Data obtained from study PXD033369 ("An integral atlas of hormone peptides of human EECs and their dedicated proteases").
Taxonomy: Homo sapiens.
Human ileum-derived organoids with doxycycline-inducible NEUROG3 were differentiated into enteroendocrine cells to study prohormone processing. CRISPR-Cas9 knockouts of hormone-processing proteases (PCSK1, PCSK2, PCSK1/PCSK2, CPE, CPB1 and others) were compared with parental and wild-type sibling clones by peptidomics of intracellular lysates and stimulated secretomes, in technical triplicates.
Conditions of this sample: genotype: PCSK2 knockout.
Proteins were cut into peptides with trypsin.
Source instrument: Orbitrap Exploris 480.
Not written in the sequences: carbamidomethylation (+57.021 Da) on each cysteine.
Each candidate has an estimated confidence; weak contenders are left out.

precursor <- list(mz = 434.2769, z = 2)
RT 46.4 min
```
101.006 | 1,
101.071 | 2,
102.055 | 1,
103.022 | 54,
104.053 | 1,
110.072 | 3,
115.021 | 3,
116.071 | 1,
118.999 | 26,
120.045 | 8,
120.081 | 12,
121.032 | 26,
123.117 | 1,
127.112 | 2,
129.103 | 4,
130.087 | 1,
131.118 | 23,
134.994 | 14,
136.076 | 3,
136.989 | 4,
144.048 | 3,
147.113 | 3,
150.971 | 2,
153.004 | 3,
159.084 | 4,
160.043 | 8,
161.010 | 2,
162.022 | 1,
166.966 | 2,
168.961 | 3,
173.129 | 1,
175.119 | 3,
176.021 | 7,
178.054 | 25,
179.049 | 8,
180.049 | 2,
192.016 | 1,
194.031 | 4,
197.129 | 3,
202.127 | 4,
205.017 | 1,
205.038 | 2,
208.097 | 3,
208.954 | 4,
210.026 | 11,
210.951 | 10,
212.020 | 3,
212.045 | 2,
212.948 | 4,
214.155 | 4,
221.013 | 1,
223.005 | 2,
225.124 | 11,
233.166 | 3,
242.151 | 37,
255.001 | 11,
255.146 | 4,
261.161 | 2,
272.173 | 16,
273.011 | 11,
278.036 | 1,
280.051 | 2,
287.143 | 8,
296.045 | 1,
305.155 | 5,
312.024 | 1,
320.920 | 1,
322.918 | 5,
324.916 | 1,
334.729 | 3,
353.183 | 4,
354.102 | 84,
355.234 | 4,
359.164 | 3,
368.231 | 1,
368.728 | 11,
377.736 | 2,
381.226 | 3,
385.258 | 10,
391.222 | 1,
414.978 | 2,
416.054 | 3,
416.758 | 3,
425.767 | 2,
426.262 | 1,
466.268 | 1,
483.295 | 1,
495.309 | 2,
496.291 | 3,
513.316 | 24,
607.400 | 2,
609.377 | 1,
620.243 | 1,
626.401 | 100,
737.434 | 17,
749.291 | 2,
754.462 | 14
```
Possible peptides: {"LQLQIPR": "35%", "LQLQLPR": "30%", "IQLQLPR": "30%"}
Peak assignments for the first candidate:
- imm. Q, 101.071
- y1, 175.119
- a2, 214.155
- b2-17, 225.124
- b2, 242.151
- y2-17, 255.146
- y2, 272.173
- b3, 355.234
- y3-17, 368.231
- y6^2, 377.736
- y3, 385.258
- p-17^2, 425.767
- b4-17, 466.268
- b4, 483.295
- y4-18, 495.309
- y4-17, 496.291
- y4, 513.316
- y5-17, 609.377
- y5, 626.401
- y6-17, 737.434
- y6, 754.462